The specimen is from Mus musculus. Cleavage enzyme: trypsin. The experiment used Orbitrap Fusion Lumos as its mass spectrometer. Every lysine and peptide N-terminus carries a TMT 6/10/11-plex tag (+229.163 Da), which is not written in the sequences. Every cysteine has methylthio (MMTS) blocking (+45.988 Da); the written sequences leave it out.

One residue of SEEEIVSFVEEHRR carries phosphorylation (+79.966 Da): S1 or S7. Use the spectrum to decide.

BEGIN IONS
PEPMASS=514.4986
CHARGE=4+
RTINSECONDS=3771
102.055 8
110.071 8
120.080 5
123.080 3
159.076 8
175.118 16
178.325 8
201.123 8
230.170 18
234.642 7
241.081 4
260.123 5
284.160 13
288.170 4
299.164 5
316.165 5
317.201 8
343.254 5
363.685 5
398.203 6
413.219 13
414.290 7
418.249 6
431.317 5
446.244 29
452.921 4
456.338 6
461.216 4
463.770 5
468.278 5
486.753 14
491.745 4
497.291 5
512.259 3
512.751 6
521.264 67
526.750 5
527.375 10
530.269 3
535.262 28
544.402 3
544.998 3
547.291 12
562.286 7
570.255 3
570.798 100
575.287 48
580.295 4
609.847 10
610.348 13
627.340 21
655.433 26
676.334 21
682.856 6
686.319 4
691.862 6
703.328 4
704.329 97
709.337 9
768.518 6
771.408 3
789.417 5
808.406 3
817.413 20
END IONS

Agreement with b2 at 446.244, b3 at 575.287 and b4 at 704.329 is found for S7 but not for S1. The site is S7, that is, SEEEIVS(+79.97)FVEEHRR.

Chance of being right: 0.99
Peak annotations: imm. E (102.055); imm. H (110.071); imm. F (120.080); y1 (175.118); whole tag (230.170); y3(2+) (234.642); y4(2+) (299.164); b1 (317.201); y5(2+) (363.685); y6(2+) (413.219); a2 (418.249); b2 (446.244); y3 (468.278); y7(2+) (486.753); y8-H3PO4(2+) (521.264); a3 (547.291); y8(2+) (570.255); y9-H3PO4(2+) (570.798); b3 (575.287); y4-NH3 (580.295); y10-H3PO4(2+) (627.340); y10(2+) (676.334); b4-H2O (686.319); y11-H3PO4(2+) (691.862); b4 (704.329); y5-NH3 (709.337); a5 (789.417); y6-NH3 (808.406); b5 (817.413)